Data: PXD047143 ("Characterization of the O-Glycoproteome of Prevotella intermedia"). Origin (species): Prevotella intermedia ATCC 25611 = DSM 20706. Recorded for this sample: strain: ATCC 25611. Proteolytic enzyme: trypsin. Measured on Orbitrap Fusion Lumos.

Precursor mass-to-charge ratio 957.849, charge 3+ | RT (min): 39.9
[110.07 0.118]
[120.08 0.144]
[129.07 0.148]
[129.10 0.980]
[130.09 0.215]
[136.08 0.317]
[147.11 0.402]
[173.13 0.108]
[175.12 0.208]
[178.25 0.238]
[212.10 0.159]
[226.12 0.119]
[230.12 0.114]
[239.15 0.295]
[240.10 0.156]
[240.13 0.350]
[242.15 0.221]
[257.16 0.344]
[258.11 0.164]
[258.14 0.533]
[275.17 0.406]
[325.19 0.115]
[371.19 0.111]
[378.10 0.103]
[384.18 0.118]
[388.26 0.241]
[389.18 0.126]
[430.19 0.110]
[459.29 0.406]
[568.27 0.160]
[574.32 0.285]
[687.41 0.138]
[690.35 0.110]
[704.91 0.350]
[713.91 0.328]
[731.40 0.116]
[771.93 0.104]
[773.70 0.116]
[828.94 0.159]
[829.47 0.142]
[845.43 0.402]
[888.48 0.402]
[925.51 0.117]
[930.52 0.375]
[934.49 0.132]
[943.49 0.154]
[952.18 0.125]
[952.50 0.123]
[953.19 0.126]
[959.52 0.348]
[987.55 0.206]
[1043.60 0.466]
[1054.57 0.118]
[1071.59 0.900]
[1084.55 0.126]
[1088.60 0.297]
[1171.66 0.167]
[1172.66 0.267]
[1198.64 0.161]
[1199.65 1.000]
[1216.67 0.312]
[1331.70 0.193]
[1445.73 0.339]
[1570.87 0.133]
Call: EAGINRGFIIQKVNDQTVNSIDALQK, high
Mods: none | Monoisotopic mass: 2870.5250 Da | Cleavages seen: 16 of 25 | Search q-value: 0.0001 | Order not shown by the fragments: E1-G3, N5-F8, K12-V13, D15-Q16, N19-S20
Peak annotations: b11 at 1199.65; y1-H2O at 129.10; b10 at 1071.59; y2-NH3 at 258.14; a10 at 1043.60; y4 at 459.29; y2 at 275.17; y1 at 147.11; y8 at 888.48; b8 at 845.43; b13-H2O²⁺ at 704.91; y2-H2O at 257.16; y13 at 1445.73; b13²⁺ at 713.91; y10 at 1088.60; y5 at 574.32; y3 at 388.26; internal IQ at 242.15; y1-NH3 at 130.09; y9 at 987.55; y12 at 1331.70; a11 at 1171.66; b3 at 258.11; y11-H2O at 1198.64; b3-H2O at 240.10; internal AG at 129.07; imm F at 120.08; y6 at 687.41; b17-NH3²⁺ at 934.49; b20-NH3²⁺ at 1084.55; prec-NH3³⁺ at 952.18; b10-NH3 at 1054.57; a3 at 230.12; b4 at 371.19; internal NSID at 430.19